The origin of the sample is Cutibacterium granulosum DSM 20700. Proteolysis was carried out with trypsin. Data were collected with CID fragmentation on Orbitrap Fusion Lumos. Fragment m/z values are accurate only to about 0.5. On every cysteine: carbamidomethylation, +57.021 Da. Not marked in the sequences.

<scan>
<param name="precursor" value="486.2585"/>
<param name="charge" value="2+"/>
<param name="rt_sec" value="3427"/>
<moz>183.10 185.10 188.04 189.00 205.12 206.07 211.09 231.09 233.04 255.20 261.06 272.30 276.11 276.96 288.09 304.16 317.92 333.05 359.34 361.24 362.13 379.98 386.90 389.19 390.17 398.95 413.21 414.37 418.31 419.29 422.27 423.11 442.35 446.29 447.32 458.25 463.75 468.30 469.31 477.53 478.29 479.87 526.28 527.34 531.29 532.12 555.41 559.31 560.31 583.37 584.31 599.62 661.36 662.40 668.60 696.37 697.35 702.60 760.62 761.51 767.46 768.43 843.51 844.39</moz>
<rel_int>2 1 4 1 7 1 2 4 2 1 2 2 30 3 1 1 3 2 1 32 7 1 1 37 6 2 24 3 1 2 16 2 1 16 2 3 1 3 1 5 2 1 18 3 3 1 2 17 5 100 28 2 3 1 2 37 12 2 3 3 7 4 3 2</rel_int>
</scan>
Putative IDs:
1) AGFIGIHAW (confidence 0.99)
Calculated mass: 970.5025 Da; Precursor mass error: -0.0 ppm; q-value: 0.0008; Neutral mass: 970.502 Da; Cleavage: one end was not made by the enzyme; Residues the ladder does not order: A1-G2, H7-A8
Peak identities: 205.12 (y1), 413.21 (y3), 526.28 (y4), 583.37 (y5), 696.37 (y6), 843.51 (y7), 422.27 (y7++), 389.19 (b4), 446.29 (b5), 559.31 (b6), 767.46 (b8), 188.04 (y1-NH3), 361.24 (a4), 531.29 (a6), 276.11 (y2 or b3), 390.17 (b4 13C), 414.37 (y3 13C), 447.32 (b5 13C), 527.34 (y4 13C), 560.31 (b6 13C), 584.31 (y5 13C), 697.35 (y6 13C), 768.43 (b8 13C)